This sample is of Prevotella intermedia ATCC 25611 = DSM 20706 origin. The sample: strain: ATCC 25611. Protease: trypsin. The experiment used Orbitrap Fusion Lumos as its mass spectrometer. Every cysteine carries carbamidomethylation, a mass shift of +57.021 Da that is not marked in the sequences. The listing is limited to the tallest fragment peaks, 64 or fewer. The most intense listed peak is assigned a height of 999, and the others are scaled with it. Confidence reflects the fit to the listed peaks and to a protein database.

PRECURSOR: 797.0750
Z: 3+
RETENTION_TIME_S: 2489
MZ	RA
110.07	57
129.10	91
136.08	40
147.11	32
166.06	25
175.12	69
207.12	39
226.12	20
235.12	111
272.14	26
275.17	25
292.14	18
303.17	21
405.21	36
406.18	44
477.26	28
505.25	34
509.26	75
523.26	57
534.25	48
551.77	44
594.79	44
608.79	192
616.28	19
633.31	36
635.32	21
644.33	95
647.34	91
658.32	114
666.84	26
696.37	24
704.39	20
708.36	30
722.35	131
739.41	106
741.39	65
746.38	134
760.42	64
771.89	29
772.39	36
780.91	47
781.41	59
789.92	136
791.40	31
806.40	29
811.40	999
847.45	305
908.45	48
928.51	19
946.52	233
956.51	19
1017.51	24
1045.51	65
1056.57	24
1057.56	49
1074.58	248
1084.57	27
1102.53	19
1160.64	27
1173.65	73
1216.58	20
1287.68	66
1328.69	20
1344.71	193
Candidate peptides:
- (-17.03)-QLSLDRDPHGNVQVSLIETER (confidence 0.99)
Calculated monoisotopic mass: 2388.2034 Da | Precursor error: -0.1 ppm | Matched intensity: 81% | Backbone bonds with an ion: 14 of 20 | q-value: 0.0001 | Protein: Pyrophosphate--fructose 6-phosphate 1-phosphotransferase (pfp, A0A2M8TLD3)
Fragment assignments:
* 175.12 = y1
* 405.21 = y3
* 534.25 = y4
* 647.34 = y5
* 760.42 = y6
* 847.45 = y7
* 946.52 = y8
* 1074.58 = y9
* 1173.65 = y10
* 1287.68 = y11
* 1344.71 = y12
* 741.39 = y13++
* 789.92 = y14++
* 696.37 = b6
* 811.40 = b7
* 908.45 = b8
* 1045.51 = b9
* 523.26 = b9++
* 1102.53 = b10
* 551.77 = b10++
* 1216.58 = b11
* 608.79 = b11++
* 658.32 = b12++
* 722.35 = b13++
* 771.89 = b14++
* 928.51 = y8-H2O
* 1056.57 = y9-H2O
* 1057.56 = y9-NH3
* 780.91 = y14-H2O++
* 781.41 = y14-NH3++
* 806.40 = b15-H2O++
* 1017.51 = a9
* 791.40 = precursor-NH3+++
* 207.12 = internal-PH-CO
* 235.12 = internal-PH
* 272.14 = internal-DR
* 292.14 = internal-PHG
* 406.18 = internal-PHGN
* 505.25 = internal-PHGNV
* 633.31 = internal-PHGNVQ
* 110.07 = imm(H)
* 772.39 = b14++ M+1